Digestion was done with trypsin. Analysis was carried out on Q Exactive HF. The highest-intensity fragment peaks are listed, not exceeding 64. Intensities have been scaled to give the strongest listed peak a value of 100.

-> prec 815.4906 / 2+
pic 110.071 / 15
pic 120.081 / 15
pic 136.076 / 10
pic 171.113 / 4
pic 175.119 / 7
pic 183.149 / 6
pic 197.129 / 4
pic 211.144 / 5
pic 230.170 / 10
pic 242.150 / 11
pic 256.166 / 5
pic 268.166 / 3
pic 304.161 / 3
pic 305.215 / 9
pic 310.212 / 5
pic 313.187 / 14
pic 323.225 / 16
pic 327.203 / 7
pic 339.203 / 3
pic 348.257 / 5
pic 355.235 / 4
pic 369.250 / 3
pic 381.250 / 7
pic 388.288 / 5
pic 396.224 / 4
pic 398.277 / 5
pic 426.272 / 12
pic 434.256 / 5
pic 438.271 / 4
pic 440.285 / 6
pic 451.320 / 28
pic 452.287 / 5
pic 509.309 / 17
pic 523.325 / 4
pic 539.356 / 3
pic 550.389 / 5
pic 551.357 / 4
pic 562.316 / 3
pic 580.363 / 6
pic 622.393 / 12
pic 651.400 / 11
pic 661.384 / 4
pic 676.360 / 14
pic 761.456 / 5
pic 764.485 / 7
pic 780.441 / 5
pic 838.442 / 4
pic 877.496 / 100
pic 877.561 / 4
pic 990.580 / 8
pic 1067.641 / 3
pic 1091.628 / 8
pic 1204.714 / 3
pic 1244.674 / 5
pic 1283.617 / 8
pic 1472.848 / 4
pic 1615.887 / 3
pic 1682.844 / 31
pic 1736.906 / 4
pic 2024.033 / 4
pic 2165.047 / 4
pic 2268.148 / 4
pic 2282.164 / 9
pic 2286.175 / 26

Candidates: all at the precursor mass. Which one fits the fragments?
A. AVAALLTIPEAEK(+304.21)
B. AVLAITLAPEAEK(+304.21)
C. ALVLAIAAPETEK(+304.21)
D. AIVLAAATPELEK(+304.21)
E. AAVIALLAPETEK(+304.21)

It is A, AVAALLTIPEAEK(+304.21). b and y ions with a match: 13 for A, 7 for B, 2 for C, 4 for D and 8 for E.

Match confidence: confident, 99%
Peaks accounted for: 451.320 [y1], 580.363 [y2], 651.400 [y3], 780.441 [y4], 877.496 [y5], 990.580 [y6], 1091.628 [y7], 1204.714 [y8], 171.113 [b2], 242.150 [b3], 313.187 [b4], 426.272 [b5], 539.356 [b6], 622.393 [b7-H2O], 398.277 [a5], 256.166 [internal-AAL], 355.235 [internal-VAAL], 369.250 [internal-AALL], 305.215 [intact tag]